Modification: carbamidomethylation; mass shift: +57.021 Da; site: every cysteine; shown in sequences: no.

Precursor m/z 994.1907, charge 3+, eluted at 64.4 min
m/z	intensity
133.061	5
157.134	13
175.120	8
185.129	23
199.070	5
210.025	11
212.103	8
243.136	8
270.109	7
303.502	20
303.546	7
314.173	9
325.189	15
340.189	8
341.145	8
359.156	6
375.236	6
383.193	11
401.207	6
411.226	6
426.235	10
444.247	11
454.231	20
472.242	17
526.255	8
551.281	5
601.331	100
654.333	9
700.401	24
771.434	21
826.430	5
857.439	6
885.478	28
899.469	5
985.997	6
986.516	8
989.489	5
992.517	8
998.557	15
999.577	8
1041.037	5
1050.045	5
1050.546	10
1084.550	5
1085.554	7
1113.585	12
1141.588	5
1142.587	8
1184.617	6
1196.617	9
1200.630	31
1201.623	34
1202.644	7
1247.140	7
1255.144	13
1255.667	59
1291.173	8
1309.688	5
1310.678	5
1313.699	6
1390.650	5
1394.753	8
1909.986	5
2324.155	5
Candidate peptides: {"ALESAPELADKSLNDLISDLNAVP(ox)EAIR": "50%"}
Precursor neutral mass: 2979.550 Da
Peak identities: 157.134: a2, 175.120: y1, 185.129: b2, 243.136: int(LE), 314.173: b3, 340.189: int(PEL), 383.193: b4-H2O, 401.207: b4, 411.226: int(APEL), 444.247: a5, 454.231: b5-H2O, 472.242: b5, 526.255: int(PELAD), 551.281: b6-H2O, 601.331: y5, 654.333: b13-H2O²⁺, 700.401: y6, 771.434: y7, 885.478: y8, 998.557: y9, 1041.037: y19-H2O²⁺, 1050.045: y19²⁺, 1050.546: y19²⁺+i, 1085.554: y20²⁺, 1113.585: y10, 1200.630: y11, 1247.140: b24²⁺, 1255.144: y23²⁺, 1313.699: y12

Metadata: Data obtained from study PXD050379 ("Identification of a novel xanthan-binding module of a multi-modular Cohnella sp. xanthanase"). The material is from Cohnella sp. Conditions of this sample: strain: 56 VKM B-36720; genome: JAZDQE000000000; material: culture supernatant (secretome); extract: in-gel tryptic digest. The digest was prepared with trypsin. Precursors were fragmented using HCD; instrument: Q Exactive HF.